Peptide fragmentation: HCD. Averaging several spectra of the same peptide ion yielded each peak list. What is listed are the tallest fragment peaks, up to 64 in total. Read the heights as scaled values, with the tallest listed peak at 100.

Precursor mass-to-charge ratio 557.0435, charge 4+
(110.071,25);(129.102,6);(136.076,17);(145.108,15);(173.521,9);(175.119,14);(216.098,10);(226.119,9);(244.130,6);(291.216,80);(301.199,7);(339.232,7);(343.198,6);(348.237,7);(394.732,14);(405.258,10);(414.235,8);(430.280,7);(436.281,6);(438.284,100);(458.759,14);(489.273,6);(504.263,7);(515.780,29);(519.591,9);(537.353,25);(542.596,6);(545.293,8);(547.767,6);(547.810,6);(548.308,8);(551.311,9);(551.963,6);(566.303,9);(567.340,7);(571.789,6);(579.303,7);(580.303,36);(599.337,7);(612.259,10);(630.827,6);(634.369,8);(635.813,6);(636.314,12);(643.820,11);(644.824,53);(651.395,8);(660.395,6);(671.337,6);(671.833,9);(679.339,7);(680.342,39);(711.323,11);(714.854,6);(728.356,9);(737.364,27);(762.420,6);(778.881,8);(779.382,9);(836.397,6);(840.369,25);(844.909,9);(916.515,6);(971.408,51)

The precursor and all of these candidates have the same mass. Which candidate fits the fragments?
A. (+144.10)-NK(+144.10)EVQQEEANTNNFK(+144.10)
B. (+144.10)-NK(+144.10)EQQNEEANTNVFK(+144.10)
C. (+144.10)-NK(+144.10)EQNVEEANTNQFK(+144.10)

Chosen: B ((+144.10)-NK(+144.10)EQQNEEANTNVFK(+144.10)). b and y ions matched to peaks: 3 for A, 14 for B and 4 for C.

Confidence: very strong
Identified fragments: 145.108 -> whole tag, 216.098 -> int. NT, 291.216 -> y1, 394.732 -> b4++, 438.284 -> y2, 458.759 -> b5++, 515.780 -> b6++, 537.353 -> y3, 571.789 -> b7-NH3++, 580.303 -> b7++, 634.369 -> y4-NH3, 635.813 -> b8-H2O++, 636.314 -> b8-NH3++, 644.824 -> b8++, 651.395 -> y4, 660.395 -> b3, 671.337 -> b9-H2O++, 671.833 -> b9-NH3++, 680.342 -> b9++, 728.356 -> b10-H2O++, 737.364 -> b10++, 778.881 -> b11-H2O++, 779.382 -> b11-NH3++, 836.397 -> b12-NH3++, 844.909 -> b12++, 916.515 -> b5